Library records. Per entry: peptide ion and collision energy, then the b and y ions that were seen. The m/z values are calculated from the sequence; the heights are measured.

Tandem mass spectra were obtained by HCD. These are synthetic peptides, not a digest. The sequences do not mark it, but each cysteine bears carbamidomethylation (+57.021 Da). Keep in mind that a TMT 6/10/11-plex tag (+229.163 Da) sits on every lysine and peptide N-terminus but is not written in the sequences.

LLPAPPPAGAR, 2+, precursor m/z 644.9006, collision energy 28
175.119 80 y1
333.190 40 y7++
343.254 619 b1
417.235 10 y9++
456.338 999 b2
471.267 10 y5
473.777 30 y10++
568.320 30 y6
624.428 260 b4
665.373 180 y7
721.481 20 b5
736.410 40 y8
833.463 839 y9
946.547 170 y10
1114.682 20 b10

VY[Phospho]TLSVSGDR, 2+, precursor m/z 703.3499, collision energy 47
175.119 999 y1
290.146 60 y2
329.239 360 b1
347.167 100 y3
434.199 200 y4
533.268 90 y5
572.268 240 b2
620.300 90 y6
673.316 270 b3
733.384 60 y7
786.400 90 b4
834.432 50 y8
873.432 40 b5
1077.461 20 y9
1231.581 30 b9

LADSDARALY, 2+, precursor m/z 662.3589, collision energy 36
182.081 50 y1
295.165 40 y2
343.254 180 b1
366.202 10 y3
414.291 90 b2
479.761 220 b7++
515.280 70 b8++
522.303 30 y4
529.318 340 b3
571.822 70 b9++
593.341 999 y5
616.350 60 b4
708.367 10 y6
731.377 719 b5
795.400 240 y7
802.414 80 b6
910.427 40 y8
981.464 130 y9

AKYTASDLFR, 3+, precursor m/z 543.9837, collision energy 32
175.119 200 y1
301.207 20 b1
322.187 10 y2
329.736 40 b2++
411.268 40 b3++
435.271 340 y3
461.792 60 b4++
497.310 40 b5++
540.826 30 b6++
598.340 999 b7++
637.330 20 y5
654.882 280 b8++
665.372 50 y9++
708.367 40 y6
728.416 130 b9++
809.415 30 y7
972.479 30 y8